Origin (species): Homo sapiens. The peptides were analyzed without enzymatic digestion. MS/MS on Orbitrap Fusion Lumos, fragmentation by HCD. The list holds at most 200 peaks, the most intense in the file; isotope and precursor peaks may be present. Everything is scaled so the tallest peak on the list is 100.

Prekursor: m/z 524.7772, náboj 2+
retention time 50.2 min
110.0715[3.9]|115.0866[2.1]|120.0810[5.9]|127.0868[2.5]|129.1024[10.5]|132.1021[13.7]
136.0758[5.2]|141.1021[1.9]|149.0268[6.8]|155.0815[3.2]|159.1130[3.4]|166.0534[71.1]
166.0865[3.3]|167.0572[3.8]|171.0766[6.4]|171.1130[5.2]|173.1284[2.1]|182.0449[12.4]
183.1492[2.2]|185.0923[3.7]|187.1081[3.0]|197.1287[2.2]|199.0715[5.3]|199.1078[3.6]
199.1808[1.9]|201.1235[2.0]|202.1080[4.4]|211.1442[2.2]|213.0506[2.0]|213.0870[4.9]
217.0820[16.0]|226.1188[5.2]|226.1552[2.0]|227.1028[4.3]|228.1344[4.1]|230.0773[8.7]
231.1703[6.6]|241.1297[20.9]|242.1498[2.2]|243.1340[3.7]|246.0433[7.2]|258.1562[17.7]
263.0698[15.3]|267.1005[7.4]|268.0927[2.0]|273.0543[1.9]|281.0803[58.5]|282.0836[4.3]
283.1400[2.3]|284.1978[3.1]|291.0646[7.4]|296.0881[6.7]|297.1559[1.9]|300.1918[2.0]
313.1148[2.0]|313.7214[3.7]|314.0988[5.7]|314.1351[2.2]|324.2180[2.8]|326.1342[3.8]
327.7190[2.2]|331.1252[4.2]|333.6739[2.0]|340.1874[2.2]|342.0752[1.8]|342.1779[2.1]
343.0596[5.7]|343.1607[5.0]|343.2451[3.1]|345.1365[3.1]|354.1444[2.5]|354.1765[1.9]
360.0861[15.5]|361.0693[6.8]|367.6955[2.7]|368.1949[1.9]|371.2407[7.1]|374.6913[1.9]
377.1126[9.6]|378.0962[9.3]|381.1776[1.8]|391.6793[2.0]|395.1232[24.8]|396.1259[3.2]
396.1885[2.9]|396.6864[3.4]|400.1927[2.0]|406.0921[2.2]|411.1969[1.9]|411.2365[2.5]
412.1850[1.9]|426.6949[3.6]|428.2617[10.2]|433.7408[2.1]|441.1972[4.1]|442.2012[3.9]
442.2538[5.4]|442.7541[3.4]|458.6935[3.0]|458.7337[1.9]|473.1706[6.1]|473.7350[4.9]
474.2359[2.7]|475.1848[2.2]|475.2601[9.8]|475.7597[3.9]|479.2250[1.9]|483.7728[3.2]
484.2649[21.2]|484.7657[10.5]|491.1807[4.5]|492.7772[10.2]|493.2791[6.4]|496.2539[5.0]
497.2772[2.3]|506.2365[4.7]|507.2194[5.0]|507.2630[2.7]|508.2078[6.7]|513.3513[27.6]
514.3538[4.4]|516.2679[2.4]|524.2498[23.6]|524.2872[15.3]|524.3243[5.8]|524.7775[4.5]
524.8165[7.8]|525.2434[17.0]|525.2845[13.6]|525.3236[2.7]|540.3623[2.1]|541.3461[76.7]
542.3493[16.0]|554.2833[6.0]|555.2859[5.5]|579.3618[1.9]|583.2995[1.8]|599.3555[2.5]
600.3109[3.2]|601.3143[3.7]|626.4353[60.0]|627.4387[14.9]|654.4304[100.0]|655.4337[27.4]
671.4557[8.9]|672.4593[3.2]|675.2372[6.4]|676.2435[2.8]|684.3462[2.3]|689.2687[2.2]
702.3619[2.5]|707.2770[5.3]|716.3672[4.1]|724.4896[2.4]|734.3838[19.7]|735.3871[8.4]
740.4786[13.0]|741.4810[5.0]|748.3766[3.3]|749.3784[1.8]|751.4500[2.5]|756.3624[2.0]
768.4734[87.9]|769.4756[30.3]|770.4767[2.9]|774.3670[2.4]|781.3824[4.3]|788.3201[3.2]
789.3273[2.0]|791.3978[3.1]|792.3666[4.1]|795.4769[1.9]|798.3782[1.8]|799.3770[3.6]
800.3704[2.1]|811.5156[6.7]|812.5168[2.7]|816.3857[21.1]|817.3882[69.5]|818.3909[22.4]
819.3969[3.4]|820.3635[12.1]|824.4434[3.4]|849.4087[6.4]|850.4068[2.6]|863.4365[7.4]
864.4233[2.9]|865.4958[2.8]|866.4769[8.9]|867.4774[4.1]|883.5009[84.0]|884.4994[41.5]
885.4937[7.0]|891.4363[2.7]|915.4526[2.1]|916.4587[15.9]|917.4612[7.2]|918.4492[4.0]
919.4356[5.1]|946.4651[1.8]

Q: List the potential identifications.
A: TRIGLINDM(+15.99), probability 0.99

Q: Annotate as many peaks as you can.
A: 166.0534 = y1; 281.0803 = y2; 395.1232 = y3; 508.2078 = y4; 791.3978 = y7; 258.1562 = b2; 371.2407 = b3; 428.2617 = b4; 541.3461 = b5; 654.4304 = b6; 327.7190 = b6^2; 768.4734 = b7; 883.5009 = b8; 442.2538 = b8^2; 217.0820 = y2-CH4SO; 263.0698 = y2-H2O; 331.1252 = y3-CH4SO; 377.1126 = y3-H2O; 378.0962 = y3-NH3; 491.1807 = y4-NH3; 774.3670 = y7-NH3; 241.1297 = b2-NH3; 411.2365 = b4-NH3; 751.4500 = b7-NH3; 865.4958 = b8-H2O; 866.4769 = b8-NH3; 433.7408 = b8-NH3^2; 343.2451 = a3; 513.3513 = a5; 626.4353 = a6; 740.4786 = a7; 492.7772 = p-CH4SO^2; 516.2679 = p-NH3^2; 524.7775 = p^2; 171.1130 = internal IG; 228.1344 = internal IN; 230.0773 = internal ND; 284.1978 = internal IGL; 343.1607 = internal IND; 167.0572 = y1 M+1; 282.0836 = y2 M+1; 396.1259 = y3 M+1; 442.7541 = b8^2 M+1; 493.2791 = p-CH4SO^2 M+1; 514.3538 = a5 M+1; 542.3493 = b5 M+1; 627.4387 = a6 M+1; 655.4337 = b6 M+1; 741.4810 = a7 M+1; 769.4756 = b7 M+1; 770.4767 = b7 M+2; 867.4774 = b8-NH3 M+1; 884.4994 = b8 M+1

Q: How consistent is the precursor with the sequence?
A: With a calculated m/z of 524.7764, the error comes to +1.5 ppm.